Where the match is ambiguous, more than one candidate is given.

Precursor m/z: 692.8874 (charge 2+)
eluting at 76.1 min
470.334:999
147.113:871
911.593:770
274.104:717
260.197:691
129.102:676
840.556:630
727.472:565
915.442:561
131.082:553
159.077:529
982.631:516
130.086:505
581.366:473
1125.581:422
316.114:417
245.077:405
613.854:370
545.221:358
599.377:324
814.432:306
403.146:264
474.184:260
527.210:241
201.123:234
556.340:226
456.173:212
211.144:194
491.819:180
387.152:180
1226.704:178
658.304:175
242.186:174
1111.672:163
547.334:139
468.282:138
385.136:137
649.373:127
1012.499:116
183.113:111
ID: SADEAALKEPIIK, secure, 99%
Monoisotopic mass: 1383.7609 Da | Precursor mass error: -0.5 ppm | Explained intensity: 96% | Backbone bonds with an ion: 12 of 12 | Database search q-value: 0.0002 | Protein match: Methylcrotonoyl-CoA carboxylase beta chain, mitochondrial (MCCC2, Q9HCC0) | Residues: 499-511 | Taxon: Homo sapiens | Residues whose order the peaks leave open: none
Peak annotations:
470.334,y4
147.113,y1
911.593,y8
274.104,b3
260.197,y2
129.102,y1-18
840.556,y7
727.472,y6
915.442,b9
131.082,a2
159.077,b2
982.631,y9
130.086,y1-17
581.366,y5-18
1125.581,b11
316.114,int(ADE)
245.077,int(DE)
613.854,y11(2+)
545.221,b6
599.377,y5
403.146,b4
474.184,b5
527.210,b6-18
556.340,y10(2+)
456.173,b5-18
211.144,int(PI)
491.819,y9(2+)
387.152,int(ADEA)
1226.704,y11
658.304,b7
242.186,y2-18
1111.672,y10
547.334,y10-18(2+)
468.282,int(LKEP)
385.136,b4-18
649.373,y12(2+)
1012.499,b10

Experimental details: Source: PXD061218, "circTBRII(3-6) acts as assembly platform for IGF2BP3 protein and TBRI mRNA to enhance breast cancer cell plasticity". Sample source (organism): Homo sapiens. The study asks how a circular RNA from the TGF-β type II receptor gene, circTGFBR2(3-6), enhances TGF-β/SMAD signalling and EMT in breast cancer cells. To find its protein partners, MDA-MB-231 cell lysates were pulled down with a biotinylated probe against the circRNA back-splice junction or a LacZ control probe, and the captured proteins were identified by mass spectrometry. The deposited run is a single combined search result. Sample conditions: strain: MDA-MB-231; material: cell lysate; extract: RNA pull-down with biotinylated antisense probe, on-bead tryptic digest. Protein digestion was performed with trypsin. Instrument and fragmentation method: Orbitrap Exploris 480, HCD.